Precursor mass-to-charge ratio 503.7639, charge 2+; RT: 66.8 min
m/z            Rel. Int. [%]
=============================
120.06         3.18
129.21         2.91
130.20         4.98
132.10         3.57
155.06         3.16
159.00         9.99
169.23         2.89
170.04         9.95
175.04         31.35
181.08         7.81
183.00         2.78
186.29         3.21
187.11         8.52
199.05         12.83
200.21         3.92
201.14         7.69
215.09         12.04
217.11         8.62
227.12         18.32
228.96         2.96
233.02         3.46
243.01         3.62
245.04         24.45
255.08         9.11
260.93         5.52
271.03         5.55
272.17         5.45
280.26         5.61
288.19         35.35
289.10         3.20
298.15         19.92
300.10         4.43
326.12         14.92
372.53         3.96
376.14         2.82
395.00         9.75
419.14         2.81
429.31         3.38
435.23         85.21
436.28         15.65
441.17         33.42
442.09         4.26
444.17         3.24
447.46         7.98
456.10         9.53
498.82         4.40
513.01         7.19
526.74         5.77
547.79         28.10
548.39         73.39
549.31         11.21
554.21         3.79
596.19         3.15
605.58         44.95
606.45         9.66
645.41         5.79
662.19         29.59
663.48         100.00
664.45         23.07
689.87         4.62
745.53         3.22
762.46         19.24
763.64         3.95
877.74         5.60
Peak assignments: 663.48 (y5), 435.23 (y3), 548.39 (y4), 288.19 (y2), 441.17 (b4-H2O), 175.04 (y1), 245.04 (b2), 664.45 (y5 iso1), 762.46 (y6), 227.12 (b2-H2O), 436.28 (y3 iso1), 326.12 (b3-H2O), 549.31 (y4 iso1), 217.11 (a2), 645.41 (y5-H2O), 442.09 (b4-H2O iso1), 763.64 (y6 iso1), 554.21 (b5-H2O), 120.06 (imm(F))
Rank 1: EDVDLFLR [0.99]
Mods: none | Molecular formula: C45H71N11O15 | Backbone bonds with an ion: 6 of 7 | Residues the ladder does not order: E1-D2

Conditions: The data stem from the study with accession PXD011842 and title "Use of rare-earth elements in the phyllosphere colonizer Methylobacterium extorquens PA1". Derived from Methylorubrum extorquens PA1. Conditions of this sample: strain: PA1; material: bacterial cells. Digestion enzyme: trypsin. Recorded with HCD fragmentation (instrument: Orbitrap Fusion). The fragment scans are low resolution (about ±0.5 m/z).